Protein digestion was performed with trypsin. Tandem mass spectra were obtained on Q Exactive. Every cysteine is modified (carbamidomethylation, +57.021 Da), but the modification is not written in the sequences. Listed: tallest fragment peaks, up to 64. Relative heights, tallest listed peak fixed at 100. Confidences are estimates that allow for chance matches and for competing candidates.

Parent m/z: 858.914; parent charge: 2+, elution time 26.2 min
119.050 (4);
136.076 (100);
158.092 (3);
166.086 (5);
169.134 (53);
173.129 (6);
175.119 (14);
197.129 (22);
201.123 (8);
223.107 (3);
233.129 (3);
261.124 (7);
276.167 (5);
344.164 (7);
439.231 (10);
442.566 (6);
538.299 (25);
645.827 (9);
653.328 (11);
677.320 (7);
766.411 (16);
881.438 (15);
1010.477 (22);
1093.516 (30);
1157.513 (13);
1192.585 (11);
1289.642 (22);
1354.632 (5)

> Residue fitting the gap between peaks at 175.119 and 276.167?
They sit 101.048 apart, and that matches threonine (T) (residue mass 101.048).

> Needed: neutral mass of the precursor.
Result 1715.813 Da; calc: (m/z − 1.00728) × 2.

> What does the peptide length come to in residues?
Residues: 14.

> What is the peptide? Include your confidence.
{"LSYPVM[+15.9949]EDLDVYTR": "99%"}

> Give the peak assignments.
136.076 = immonium Y, 169.134 = internal PV-CO, 1093.516 = y9-CH4SO, 538.299 = y4, 1289.642 = y11-CH4SO, 1010.477 = y8, 197.129 = internal PV, 766.411 = y6, 881.438 = y7, 175.119 = y1, 1157.513 = y9, 1192.585 = y10-CH4SO, 653.328 = y5, 439.231 = y3, 201.123 = b2, 261.124 = internal YP, 344.164 = internal PVM[+15.9949], 677.320 = y11 2+, 173.129 = a2, 276.167 = y2, 158.092 = y1-NH3, 233.129 = internal YP-CO

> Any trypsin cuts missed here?
None were missed.

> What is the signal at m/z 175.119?
The ion y1 gives the peak at m/z 175.119; it corresponds to the last residue (R), charge 1+.

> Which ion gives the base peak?
Peak m/z 136.076 -> immonium Y: the immonium ion of tyrosine.

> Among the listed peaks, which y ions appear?
y1, y2, y3, y4, y5, y6, y7, y8, y9 and y11.